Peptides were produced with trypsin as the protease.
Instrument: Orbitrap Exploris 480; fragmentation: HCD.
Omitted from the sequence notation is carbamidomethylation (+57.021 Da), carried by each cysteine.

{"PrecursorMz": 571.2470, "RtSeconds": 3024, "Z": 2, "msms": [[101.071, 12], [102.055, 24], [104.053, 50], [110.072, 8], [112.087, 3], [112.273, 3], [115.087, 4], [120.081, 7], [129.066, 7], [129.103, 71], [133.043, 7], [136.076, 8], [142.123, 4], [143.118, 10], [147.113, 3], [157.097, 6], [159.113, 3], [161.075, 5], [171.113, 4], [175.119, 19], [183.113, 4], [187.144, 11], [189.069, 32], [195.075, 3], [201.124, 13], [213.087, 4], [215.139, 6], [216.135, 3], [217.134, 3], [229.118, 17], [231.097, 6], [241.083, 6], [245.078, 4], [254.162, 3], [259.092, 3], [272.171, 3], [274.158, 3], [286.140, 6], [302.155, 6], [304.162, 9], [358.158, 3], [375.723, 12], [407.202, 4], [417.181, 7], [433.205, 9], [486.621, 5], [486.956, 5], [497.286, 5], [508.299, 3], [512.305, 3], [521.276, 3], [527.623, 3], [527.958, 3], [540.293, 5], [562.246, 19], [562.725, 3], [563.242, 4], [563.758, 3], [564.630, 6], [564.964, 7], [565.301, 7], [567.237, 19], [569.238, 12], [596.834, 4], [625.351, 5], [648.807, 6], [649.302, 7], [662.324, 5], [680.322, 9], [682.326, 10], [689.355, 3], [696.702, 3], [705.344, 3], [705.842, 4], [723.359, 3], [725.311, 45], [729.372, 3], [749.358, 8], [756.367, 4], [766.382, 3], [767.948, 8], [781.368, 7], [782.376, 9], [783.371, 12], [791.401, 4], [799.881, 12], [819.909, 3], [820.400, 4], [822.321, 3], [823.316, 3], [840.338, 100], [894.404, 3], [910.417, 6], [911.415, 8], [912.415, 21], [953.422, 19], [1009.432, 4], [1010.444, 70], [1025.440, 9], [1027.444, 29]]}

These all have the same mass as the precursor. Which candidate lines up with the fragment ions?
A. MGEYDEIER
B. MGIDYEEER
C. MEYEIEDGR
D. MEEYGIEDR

B, sequence MGIDYEEER.

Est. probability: 99%
Ion assignments: {"y1": 175.119, "y2": 304.162, "y3": 433.205, "y4": 562.246, "y5": 725.311, "y6": 840.338, "y7": 953.422, "y8": 1010.444, "b2": 189.069, "b3": 302.155, "b4": 417.181, "y6-H2O": 822.321, "y6-NH3": 823.316, "a2": 161.075, "a3": 274.158, "GI-CO internal": 143.118, "GI internal": 171.113, "ID-CO internal": 201.124, "ID internal": 229.118, "EE-CO internal": 231.097, "EE-H2O internal": 241.083, "EE internal": 259.092, "GID internal": 286.140, "immonium E": 102.055, "immonium M": 104.053, "immonium R-NH3": 112.087, "immonium Y": 136.076}